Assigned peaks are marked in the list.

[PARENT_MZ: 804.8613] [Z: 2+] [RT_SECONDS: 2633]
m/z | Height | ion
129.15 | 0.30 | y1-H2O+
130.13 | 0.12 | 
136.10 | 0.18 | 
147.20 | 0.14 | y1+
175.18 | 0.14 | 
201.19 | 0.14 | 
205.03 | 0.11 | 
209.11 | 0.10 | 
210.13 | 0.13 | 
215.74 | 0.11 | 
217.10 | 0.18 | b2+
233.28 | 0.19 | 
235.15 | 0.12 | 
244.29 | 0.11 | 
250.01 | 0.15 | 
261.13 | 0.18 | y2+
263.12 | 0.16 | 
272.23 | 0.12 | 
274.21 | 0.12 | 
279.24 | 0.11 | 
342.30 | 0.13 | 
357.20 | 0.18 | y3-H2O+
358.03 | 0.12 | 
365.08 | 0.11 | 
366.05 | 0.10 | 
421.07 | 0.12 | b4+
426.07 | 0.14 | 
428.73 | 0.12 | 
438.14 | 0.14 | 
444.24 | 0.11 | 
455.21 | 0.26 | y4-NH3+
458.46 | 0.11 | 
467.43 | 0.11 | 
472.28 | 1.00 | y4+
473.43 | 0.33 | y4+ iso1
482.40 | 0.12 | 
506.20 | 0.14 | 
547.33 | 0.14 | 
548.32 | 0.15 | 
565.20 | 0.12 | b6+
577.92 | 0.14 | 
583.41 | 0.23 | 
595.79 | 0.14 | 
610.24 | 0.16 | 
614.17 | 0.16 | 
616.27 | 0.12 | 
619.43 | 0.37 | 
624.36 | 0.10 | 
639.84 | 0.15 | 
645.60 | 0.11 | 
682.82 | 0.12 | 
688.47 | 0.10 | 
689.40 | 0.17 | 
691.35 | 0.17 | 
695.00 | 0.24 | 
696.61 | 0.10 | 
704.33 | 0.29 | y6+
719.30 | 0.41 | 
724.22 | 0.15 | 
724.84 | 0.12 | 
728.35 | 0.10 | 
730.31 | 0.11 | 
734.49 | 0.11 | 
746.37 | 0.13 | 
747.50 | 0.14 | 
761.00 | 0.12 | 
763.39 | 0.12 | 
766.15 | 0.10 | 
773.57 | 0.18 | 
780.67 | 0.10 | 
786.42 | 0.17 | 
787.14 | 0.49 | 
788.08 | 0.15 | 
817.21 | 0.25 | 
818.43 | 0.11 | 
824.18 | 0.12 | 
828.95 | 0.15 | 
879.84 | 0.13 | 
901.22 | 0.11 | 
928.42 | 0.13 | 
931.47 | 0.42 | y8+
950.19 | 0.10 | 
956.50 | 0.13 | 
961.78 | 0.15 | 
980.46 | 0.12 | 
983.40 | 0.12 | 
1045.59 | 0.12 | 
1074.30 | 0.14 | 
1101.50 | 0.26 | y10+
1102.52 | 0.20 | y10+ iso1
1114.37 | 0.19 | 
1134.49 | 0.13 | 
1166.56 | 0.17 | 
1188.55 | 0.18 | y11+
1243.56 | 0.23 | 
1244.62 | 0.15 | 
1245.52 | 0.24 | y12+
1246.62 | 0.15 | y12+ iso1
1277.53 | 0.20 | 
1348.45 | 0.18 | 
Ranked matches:
#1 LCM[Oxidation]GSGLNLCEPNNK - 99%
PTMs: oxidation on M3; Monoisotopic mass: 1607.7106 Da; Precursor error: -1.6 ppm; Share of listed intensity explained: 27%; Protein match: Serotransferrin (TF, P02787); Residues: 516-530; Taxon: Homo sapiens; Stretches of unproven order: L1-C2, N8-L9, C10-E11, P12-N13

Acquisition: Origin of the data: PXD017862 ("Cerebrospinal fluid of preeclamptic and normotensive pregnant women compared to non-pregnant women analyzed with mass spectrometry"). The sample material stems from Homo sapiens. The protease used was trypsin. Mass spectrometer Orbitrap Fusion Lumos, fragmentation HCD. The fragment scans are low resolution (about ±0.5 m/z).